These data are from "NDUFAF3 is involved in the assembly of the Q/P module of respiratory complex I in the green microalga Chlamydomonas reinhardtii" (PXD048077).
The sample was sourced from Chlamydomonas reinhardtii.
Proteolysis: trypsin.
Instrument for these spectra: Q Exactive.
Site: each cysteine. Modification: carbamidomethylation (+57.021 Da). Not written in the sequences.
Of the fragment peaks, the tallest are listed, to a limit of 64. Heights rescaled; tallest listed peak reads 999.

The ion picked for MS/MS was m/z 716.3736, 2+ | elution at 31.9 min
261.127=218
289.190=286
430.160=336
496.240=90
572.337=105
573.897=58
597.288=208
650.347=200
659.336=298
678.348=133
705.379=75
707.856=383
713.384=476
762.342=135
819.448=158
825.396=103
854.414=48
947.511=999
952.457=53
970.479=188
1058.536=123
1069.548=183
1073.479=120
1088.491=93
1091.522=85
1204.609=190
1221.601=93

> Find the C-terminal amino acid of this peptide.
Lysine, symbol K.

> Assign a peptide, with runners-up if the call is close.
1. NIEQELDKVESK (very high, 99%)

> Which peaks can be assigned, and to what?
y6 at 705.379, y8 at 947.511, y10 at 1204.609, y11++ at 659.336, b8 at 970.479, b9 at 1069.548, y5-H2O at 572.337, y9-NH3 at 1058.536, y11-H2O++ at 650.347, b8-H2O at 952.457, precursor-NH3++ at 707.856

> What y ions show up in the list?
y6, y8, y10 and y11.

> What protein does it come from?
Mitochondrial proton/calcium exchanger protein (CHLRE_15g639150v5, A0A2K3CWS2), residues 799 to 810.

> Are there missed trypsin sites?
After K8; 1 in total.

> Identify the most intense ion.
m/z 947.511, ion y8, the last 8 residues (ELDKVESK), charge 1+.